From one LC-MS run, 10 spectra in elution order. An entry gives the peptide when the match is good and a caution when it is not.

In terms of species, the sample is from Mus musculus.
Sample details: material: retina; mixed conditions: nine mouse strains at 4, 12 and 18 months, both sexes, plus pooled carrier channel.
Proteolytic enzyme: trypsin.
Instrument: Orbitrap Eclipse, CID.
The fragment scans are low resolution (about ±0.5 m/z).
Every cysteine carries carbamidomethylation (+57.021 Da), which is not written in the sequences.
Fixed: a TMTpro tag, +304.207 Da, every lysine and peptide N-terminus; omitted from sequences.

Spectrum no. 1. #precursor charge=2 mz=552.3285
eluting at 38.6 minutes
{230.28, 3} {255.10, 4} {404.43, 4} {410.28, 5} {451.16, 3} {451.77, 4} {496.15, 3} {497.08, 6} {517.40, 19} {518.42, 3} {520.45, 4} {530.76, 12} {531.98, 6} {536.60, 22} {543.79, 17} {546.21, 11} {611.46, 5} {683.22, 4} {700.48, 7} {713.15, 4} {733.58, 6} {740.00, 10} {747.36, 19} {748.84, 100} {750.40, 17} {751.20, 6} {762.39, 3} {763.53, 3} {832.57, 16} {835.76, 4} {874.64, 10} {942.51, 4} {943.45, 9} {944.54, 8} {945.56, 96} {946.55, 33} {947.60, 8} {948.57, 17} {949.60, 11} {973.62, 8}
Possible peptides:
1. VNTNVPR 55%
2. something else 45%
What each peak is: 255.10 is y2-NH3, 404.43 is b1, 700.48 is y6, 733.58 is b4, 832.57 is b5

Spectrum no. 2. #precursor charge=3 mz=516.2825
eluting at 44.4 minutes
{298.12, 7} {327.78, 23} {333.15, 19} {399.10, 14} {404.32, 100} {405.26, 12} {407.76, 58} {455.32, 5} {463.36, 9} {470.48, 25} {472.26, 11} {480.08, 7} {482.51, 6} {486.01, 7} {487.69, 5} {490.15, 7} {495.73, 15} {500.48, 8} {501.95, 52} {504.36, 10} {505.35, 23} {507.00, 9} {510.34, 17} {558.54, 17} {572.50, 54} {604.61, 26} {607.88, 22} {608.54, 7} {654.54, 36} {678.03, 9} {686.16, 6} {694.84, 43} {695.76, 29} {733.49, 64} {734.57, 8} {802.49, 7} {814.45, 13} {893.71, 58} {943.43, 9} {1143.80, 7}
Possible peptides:
1. VTVECHIAGTR 99%
What each peak is: 327.78 is y6++, 333.15 is y3, 404.32 is y4 or b1, 407.76 is y7++, 463.36 is y8-H2O++, 472.26 is y8++, 505.35 is b2, 507.00 is b6-H2O++, 510.34 is prec-H2O+++, 572.50 is y10++ or b7++, 604.61 is b3, 607.88 is b8++, 654.54 is y6, 678.03 is b10-H2O++, 733.49 is b4, 734.57 is b4 iso1, 814.45 is y7, 893.71 is b5, 943.43 is y8

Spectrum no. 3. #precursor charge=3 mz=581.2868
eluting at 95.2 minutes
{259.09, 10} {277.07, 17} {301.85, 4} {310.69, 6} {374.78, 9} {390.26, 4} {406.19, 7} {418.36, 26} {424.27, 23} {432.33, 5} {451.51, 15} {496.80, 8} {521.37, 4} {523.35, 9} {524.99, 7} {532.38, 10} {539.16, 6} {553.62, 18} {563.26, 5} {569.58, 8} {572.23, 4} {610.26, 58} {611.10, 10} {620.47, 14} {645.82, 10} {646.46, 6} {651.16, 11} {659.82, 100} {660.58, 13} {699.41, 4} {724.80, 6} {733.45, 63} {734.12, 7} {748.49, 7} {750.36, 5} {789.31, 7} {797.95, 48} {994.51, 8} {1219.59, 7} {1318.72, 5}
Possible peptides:
1. ESVQDENLVFEE 99%
What each peak is: 259.09 is y2-H2O, 277.07 is y2, 374.78 is b4++, 406.19 is y3-H2O, 424.27 is y3, 432.33 is b5++, 496.80 is b6++, 521.37 is b2, 523.35 is y4, 553.62 is b7++, 610.26 is b8++, 620.47 is b3, 645.82 is y11-H2O++, 651.16 is b9-H2O++, 659.82 is b9++, 733.45 is b10++, 748.49 is b4, 750.36 is y6, 797.95 is b11++, 994.51 is y8, 1219.59 is b8, 1318.72 is b9

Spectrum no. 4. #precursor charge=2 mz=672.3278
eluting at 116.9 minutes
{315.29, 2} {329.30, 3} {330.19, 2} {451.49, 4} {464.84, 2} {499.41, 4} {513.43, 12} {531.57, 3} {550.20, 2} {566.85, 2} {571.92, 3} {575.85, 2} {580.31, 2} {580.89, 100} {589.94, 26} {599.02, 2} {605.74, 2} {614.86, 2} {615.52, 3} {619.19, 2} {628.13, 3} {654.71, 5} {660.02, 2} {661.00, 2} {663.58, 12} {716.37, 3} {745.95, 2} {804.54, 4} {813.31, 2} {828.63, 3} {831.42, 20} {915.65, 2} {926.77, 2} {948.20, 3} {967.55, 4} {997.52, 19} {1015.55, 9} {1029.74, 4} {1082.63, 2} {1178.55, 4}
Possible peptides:
1. FYTDPSYF 99%
What each peak is: 329.30 is y2, 513.43 is y4, 615.52 is b2, 628.13 is y5, 663.58 is prec-H2O++, 716.37 is b3, 831.42 is b4, 997.52 is b6-H2O, 1015.55 is b6, 1178.55 is b7

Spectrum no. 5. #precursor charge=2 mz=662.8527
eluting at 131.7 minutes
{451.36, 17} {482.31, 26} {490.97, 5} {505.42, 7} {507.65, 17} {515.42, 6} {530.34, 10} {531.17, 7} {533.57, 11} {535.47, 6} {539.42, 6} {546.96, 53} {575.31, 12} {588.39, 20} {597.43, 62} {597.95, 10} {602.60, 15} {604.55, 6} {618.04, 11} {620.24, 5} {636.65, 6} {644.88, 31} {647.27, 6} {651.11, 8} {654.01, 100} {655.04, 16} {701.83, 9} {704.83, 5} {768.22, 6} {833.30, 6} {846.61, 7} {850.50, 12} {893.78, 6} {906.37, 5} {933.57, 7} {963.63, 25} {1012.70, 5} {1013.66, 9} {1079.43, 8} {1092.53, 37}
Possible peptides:
1. AVEDMLETL 95%
What each peak is: 588.39 is y5-H2O, 604.55 is b3, 654.01 is prec-H2O++, 850.50 is y7 or b5, 963.63 is b6, 1092.53 is b7

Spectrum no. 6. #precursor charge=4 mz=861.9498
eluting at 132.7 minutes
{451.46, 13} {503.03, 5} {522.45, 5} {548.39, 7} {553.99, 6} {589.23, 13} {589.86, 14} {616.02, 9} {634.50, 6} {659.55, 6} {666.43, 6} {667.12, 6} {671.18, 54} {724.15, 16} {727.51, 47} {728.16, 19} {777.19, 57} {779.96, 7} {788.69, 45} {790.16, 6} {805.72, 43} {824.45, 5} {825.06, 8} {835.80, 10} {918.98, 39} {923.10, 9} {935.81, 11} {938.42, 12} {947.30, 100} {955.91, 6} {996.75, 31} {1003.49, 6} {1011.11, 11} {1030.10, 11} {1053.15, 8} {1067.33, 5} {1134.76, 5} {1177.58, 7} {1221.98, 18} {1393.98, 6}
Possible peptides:
1. ALQEACEAYLVGLFEDTNLCAIHAK 99%
What each peak is: 451.46 is y1, 522.45 is y2, 589.23 is a3 or b8++, 616.02 is y8++, 659.55 is y3, 666.43 is y9++, 724.15 is y10++, 727.51 is b10++, 788.69 is y11++, 805.72 is b12++, 918.98 is y13++, 935.81 is b14++, 938.42 is y14-H2O++ or y14-NH3++, 947.30 is y14++, 996.75 is y15++, 1003.49 is y6, 1053.15 is y16++, 1134.76 is y17++, 1177.58 is b8, 1221.98 is b19++, 1393.98 is b22++

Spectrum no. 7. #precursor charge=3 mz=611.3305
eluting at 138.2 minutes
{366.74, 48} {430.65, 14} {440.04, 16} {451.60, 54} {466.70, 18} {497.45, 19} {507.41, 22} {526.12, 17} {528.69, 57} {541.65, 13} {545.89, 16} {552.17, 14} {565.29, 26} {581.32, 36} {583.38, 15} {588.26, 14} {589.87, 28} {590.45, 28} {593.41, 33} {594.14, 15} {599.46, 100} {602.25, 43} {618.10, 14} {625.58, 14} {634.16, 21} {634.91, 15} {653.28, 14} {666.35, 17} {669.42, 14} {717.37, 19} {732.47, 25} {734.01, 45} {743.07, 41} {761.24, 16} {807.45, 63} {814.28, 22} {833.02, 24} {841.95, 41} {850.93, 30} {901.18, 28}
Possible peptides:
1. VQSLQATFGTFESL 60%
2. something else 40%
What each peak is: 581.32 is b8-H2O++, 590.45 is b8++, 653.28 is y6, 669.42 is b10++, 732.47 is b4, 734.01 is b11-H2O++, 743.07 is b11++, 807.45 is b12++, 841.95 is b13-H2O++, 850.93 is b13++

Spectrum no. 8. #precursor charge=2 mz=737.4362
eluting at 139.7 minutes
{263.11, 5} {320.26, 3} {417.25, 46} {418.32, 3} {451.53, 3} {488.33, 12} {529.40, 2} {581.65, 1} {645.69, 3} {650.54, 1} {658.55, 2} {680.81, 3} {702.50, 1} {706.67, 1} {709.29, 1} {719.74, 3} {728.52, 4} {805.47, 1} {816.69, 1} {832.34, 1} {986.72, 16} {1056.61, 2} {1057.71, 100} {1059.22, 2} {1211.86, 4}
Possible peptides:
1. VVELAGLAPGPF 90%
What each peak is: 263.11 is y2, 320.26 is y3, 417.25 is y4, 418.32 is y4 iso1, 488.33 is y5, 986.72 is b7, 1057.71 is b8, 1211.86 is b10

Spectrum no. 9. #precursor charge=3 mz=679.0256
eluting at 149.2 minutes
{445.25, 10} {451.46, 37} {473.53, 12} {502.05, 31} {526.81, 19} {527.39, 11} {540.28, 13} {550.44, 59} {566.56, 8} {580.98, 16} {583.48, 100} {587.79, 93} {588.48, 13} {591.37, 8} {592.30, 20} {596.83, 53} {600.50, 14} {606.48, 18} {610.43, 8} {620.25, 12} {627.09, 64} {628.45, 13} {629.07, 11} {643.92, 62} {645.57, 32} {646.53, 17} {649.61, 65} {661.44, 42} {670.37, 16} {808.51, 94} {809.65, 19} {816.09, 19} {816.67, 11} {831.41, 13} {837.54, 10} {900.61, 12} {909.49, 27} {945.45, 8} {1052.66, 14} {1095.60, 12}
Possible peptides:
1. QIVWNGPVGVFEWEA 85%
2. something else 15%
What each peak is: 473.53 is b5++, 550.44 is b7++, 628.45 is b9++ or b3-NH3, 645.57 is b3, 646.53 is b3 iso1, 816.09 is b12++, 831.41 is b4, 837.54 is y7, 909.49 is b13++, 945.45 is b5

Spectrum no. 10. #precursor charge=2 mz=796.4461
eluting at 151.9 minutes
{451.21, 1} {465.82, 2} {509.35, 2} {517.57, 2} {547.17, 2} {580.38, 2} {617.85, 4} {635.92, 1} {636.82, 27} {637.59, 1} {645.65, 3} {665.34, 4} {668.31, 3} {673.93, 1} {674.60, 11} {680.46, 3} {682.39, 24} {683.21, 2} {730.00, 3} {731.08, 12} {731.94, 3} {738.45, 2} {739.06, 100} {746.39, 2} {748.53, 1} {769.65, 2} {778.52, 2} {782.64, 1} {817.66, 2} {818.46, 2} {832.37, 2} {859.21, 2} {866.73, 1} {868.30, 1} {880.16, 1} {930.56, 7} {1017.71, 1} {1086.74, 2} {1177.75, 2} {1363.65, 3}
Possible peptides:
1. LAGVTALSCWLP 90%
What each peak is: 645.65 is b4, 746.39 is b5, 930.56 is b7, 1177.75 is b9, 1363.65 is b10